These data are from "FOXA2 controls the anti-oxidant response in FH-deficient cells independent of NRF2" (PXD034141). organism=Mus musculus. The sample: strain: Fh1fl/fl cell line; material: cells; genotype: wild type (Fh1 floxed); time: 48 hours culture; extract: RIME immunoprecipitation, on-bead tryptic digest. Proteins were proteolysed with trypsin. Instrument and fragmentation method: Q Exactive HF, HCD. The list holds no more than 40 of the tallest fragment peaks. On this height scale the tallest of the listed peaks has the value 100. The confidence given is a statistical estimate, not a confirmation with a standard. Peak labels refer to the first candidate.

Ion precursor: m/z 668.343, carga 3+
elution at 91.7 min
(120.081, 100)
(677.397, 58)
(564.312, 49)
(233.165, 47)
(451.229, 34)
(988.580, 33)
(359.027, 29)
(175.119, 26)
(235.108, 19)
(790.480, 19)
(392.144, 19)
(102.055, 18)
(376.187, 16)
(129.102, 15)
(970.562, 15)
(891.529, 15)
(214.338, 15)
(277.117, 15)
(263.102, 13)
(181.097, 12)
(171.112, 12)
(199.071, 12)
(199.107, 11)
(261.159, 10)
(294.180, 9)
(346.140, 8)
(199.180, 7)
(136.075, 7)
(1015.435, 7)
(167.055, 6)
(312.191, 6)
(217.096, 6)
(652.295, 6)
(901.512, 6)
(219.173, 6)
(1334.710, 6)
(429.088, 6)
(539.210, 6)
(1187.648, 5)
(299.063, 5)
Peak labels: {"y1": 175.119, "y3": 451.229, "y4": 564.312, "y5": 677.397, "y6": 790.480, "y7": 891.529, "y8": 988.580, "b2": 261.159, "b3": 376.187, "b5": 652.295, "b8": 1015.435, "y8-H2O": 970.562, "a2": 233.165, "int(PT-CO)": 171.112, "int(PT-H2O)": 181.097, "int(PT)": 199.107, "int(FS-H2O)": 217.096, "int(FS)": 235.108, "int(DF)": 263.102, "int(FE)": 277.117, "int(PTI-H2O)": 294.180, "int(PTI)": 312.191, "int(DFE)": 392.144, "int(DFEF)": 539.210, "immonium E": 102.055, "immonium F": 120.081}
Call: FIDFEFSEPTIILFER, secure
Modified residues: none
Elemental formula: C97H139N19O27
Explained intensity: 81%
Precursor neutral mass: 2002.007 Da